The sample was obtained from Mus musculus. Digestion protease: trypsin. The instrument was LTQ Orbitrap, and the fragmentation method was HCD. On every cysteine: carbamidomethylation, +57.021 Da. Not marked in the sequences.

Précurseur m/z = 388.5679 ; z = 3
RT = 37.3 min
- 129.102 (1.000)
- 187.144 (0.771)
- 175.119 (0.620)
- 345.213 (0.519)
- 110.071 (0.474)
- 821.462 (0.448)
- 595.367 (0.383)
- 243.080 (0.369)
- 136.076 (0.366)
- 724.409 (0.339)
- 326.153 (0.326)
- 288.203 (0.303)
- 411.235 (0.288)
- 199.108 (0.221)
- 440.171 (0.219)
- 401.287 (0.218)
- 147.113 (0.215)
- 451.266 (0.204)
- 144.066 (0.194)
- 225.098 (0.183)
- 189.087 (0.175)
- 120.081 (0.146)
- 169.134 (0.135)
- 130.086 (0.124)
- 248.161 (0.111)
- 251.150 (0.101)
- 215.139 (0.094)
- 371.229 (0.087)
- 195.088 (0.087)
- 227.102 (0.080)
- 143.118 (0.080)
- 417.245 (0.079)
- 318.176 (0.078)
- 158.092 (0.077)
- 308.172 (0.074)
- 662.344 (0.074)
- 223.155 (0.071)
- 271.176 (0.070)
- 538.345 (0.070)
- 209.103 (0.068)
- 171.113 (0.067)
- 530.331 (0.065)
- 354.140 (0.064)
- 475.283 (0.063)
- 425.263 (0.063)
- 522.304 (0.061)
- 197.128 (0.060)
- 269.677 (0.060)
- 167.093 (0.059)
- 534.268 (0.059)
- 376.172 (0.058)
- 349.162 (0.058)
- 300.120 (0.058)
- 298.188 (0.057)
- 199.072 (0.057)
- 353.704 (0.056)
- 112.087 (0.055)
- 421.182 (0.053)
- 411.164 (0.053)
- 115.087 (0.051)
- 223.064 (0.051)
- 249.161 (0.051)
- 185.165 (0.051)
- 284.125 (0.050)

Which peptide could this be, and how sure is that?
1. TLKPEGHILR: 0.99

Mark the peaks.
110.071 = imm(H), 112.087 = imm(R-NH3), 158.092 = y1-NH3, 167.093 = GH-CO internal, 175.119 = y1, 187.144 = a2, 195.088 = GH internal, 197.128 = b2-H2O, 199.108 = PE-CO internal, 215.139 = b2, 223.155 = HI-CO internal, 227.102 = PE internal, 251.150 = HI internal, 269.677 = y4 2+, 271.176 = y2-NH3, 284.125 = PEG internal, 288.203 = y2, 298.188 = y5 2+, 308.172 = GHI internal, 353.704 = y6-H2O 2+, 401.287 = y3, 411.235 = y7 2+, 421.182 = PEGH internal, 475.283 = y8 2+, 534.268 = PEGHI internal, 538.345 = y4, 595.367 = y5, 724.409 = y6, 821.462 = y7